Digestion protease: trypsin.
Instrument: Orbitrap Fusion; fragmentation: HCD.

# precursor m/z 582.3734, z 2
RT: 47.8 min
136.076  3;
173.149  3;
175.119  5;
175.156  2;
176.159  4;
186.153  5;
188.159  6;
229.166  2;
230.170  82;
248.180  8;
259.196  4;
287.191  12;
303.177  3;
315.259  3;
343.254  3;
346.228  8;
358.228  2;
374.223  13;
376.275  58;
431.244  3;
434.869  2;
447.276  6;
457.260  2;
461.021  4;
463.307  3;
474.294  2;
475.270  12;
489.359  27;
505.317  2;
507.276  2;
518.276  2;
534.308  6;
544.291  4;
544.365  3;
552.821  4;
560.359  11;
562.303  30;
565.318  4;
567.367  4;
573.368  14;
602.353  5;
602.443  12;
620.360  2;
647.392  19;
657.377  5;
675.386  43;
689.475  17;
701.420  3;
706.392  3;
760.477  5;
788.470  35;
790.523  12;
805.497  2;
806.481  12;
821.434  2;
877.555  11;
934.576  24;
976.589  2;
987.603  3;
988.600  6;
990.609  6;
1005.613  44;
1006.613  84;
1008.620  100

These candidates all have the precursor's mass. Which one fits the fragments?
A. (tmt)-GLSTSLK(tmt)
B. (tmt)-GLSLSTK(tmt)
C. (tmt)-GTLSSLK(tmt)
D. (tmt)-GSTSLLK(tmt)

D - (tmt)-GSTSLLK(tmt). Matched b and y ion counts: 6 for A, 4 for B, 6 for C and 12 for D.

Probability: 0.99
Identified fragments:
230.170 → cleaved tag
376.275 → y(1)
675.386 → b(5)
788.470 → b(6)
562.303 → b(4)
489.359 → y(2)
647.392 → a(5)
689.475 → y(4)
573.368 → p-H2O^2
374.223 → b(2)
602.443 → y(3)
475.270 → b(3)
287.191 → b(1)
790.523 → y(5)
877.555 → y(6)
346.228 → a(2)
534.308 → a(4)
447.276 → a(3)
657.377 → b(5)-H2O
760.477 → a(6)
259.196 → a(1)
544.291 → b(4)-H2O
457.260 → b(3)-H2O